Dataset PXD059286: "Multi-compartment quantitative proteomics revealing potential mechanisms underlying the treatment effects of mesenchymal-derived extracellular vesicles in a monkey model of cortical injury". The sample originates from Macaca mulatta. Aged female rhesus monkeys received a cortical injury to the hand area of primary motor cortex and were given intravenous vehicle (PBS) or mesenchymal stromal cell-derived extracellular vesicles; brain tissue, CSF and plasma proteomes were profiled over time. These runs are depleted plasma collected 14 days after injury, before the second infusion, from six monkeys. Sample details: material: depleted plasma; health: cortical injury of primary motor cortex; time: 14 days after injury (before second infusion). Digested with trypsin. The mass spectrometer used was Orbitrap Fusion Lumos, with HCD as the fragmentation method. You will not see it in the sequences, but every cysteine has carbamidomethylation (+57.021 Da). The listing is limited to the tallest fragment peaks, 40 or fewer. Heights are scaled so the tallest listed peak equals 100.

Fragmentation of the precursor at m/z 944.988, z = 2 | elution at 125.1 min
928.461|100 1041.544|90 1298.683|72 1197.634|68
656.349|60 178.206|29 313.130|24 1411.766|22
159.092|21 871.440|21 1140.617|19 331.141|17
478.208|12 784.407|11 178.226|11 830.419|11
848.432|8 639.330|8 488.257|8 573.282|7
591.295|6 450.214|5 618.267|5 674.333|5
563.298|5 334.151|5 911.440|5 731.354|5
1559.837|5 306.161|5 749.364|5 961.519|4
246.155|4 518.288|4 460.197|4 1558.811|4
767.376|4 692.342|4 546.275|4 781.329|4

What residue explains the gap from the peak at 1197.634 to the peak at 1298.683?
Peak-to-peak difference 101.049; matches threonine (T), residue mass 101.048.

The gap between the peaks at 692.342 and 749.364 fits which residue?
Between the peaks lies a gap of 57.022, matching glycine (G), for which the residue mass is 57.021.

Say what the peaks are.
246.155 [y2 +AR] | 488.257 [y5 +GGQ] | 656.349 [y7 +PA] | 784.407 [y8 +Q] | 871.440 [y9 +S] | 928.461 [y10 +G] | 1041.544 [y11 +L] | 1140.617 [y12 +V] | 1197.634 [y13 +G] | 1298.683 [y14 +T] | 1411.766 [y15 +L] | 331.141 [b3 +GSW] | 478.208 [b4 +F] | 591.295 [b5 +L] | 692.342 [b6 +T] | 749.364 [b7 +G] | 848.432 [b8 +V] | 961.519 [b9 +L] | 767.376 [y8-NH3] | 911.440 [y10-NH3] | 313.130 [b3-H2O] | 460.197 [b4-H2O] | 573.282 [b5-H2O] | 674.333 [b6-H2O] | 731.354 [b7-H2O] | 830.419 [b8-H2O] | 450.214 [a4] | 563.298 [a5] | 159.092 [imm(W)]

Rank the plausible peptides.
GSWFLTGVLGSQPAGGQAR, probability 99%

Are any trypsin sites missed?
No missed sites.

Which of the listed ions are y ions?
y2, y5, y7, y8, y9, y10, y11, y12, y13, y14 and y15.

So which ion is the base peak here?
That peak, m/z 928.461, is y10: the last 10 residues (GSQPAGGQAR), charge 1+.